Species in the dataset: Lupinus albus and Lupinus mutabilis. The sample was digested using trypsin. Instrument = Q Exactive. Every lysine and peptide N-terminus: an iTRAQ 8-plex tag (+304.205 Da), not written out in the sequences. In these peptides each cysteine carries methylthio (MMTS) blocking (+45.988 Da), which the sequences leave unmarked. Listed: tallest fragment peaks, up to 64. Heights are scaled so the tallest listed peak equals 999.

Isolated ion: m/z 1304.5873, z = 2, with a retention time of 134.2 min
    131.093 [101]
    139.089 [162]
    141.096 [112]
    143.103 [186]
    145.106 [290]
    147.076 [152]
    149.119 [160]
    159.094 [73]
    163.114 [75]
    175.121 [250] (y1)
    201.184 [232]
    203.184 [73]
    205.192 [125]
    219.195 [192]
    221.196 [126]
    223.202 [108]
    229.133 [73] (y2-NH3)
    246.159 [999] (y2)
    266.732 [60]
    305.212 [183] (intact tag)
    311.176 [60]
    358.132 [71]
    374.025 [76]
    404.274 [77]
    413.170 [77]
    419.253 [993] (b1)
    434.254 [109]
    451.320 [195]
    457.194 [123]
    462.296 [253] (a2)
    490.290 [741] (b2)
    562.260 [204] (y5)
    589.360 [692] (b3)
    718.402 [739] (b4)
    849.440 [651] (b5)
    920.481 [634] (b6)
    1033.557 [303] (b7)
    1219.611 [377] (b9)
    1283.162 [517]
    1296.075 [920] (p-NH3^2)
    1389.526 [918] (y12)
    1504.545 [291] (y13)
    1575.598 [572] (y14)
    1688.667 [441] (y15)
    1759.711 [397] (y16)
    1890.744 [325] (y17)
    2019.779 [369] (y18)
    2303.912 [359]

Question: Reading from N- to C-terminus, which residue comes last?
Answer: R (arginine).

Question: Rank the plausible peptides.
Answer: NAVEMALADSECYGLENSDAR 99%

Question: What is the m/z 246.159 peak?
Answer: Peak at m/z 246.159, assigned y2: the last 2 residues (AR), charge 1+.